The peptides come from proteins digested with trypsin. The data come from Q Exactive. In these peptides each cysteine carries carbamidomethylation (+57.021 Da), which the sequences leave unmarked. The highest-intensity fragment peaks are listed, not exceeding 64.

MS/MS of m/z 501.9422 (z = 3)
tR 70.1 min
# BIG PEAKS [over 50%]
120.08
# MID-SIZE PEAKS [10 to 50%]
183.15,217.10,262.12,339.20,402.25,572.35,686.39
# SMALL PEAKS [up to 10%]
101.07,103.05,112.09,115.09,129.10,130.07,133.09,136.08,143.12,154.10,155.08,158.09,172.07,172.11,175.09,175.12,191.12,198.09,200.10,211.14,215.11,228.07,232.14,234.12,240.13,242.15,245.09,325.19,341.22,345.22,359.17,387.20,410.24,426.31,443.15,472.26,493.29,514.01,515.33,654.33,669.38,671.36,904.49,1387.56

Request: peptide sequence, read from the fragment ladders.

For precursor m/z 501.9422 and charge 3+: neutral mass 1502.805 Da.

y series, C-terminal residue first, counted from water plus a proton (19.018):
y1 175.12: +156.10 = R
y2 232.14: +57.02 = G
y3 345.22: +113.08 = L/I
y4 402.25: +57.03 = G
y5 515.33: +113.08 = L/I
y6 572.35: +57.02 = G
y7 686.39: +114.04 = N
y9 904.49: +218.10 = tentatively A + F, order unknown
Subtract the last y ion from the whole peptide (MH+): 599.32 = an unresolved gap

Reading the b ions from the N-terminus, with a proton (1.007) as the start:
b2 262.12: +261.11 = tentatively F + N, order unknown
b3 359.17: +97.05 = P
b4 472.26: +113.09 = L/I
b6 671.36: +199.10 = tentatively A + Q, order unknown

The complement of y 904.49 lies 128.07 from b 472.26: Q
The complement of y 904.49 lies 71.03 from b 671.36: A
The complement of y 686.39 lies 147.07 from b 671.36: F

Putting the steps together: <261.11>PLQAFNGLGLGR. This is not a full sequence. Read L as L or I.

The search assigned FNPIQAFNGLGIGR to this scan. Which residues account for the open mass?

261.11 = FN (calculated 261.111)
The peptide's calculated mass is 1502.799 Da.

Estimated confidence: secure
Peak annotations:
- y1 +R, 175.12
- y2 +G, 232.14
- y3 +I, 345.22
- y4 +G, 402.25
- y5 +L, 515.33
- y6 +G, 572.35
- y7 +N, 686.39
- y9 +AF, 904.49
- b2 +FN, 262.12
- b3 +P, 359.17
- b4 +I, 472.26
- b6 +QA, 671.36
- y1-NH3, 158.09
- y2-NH3, 215.11
- y7-NH3, 669.38
- b2-NH3, 245.09
- b6-NH3, 654.33
- a2, 234.12
- NG internal, 172.07
- QA-CO internal, 172.11
- PI-CO internal, 183.15
- QA internal, 200.10
- PI internal, 211.14
- IQ internal, 242.15
- NPI internal, 325.19
- PIQ internal, 339.20
- GLGI internal, 341.22
- PIQA internal, 410.24
- immonium Q, 101.07
- immonium R-NH3, 112.09
- immonium F, 120.08